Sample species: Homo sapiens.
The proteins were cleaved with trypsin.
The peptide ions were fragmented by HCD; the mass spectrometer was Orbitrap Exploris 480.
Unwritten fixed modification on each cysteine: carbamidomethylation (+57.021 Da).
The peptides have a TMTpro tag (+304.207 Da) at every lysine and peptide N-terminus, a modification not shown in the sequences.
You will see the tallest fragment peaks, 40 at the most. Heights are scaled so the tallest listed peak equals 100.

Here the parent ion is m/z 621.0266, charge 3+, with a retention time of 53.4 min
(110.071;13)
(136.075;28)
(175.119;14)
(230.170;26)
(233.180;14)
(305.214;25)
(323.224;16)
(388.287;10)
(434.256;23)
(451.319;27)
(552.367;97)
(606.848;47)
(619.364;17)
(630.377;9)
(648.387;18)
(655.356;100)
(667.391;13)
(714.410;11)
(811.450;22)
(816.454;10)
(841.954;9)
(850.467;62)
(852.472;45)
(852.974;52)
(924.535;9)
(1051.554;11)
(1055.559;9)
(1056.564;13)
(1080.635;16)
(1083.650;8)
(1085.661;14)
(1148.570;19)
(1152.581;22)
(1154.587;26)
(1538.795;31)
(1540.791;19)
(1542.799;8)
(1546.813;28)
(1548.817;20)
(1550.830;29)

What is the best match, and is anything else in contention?
1. EITYINRDTK (99%)

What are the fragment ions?
m/z 451.319: y1+
m/z 552.367: y2+
m/z 667.391: y3+
m/z 714.410: y9++
m/z 434.256: b1+
m/z 648.387: b3+
m/z 811.450: b4+
m/z 924.535: b5+
m/z 655.356: b8++
m/z 630.377: b3-H2O+
m/z 136.075: Y immonium
m/z 305.214: tag ion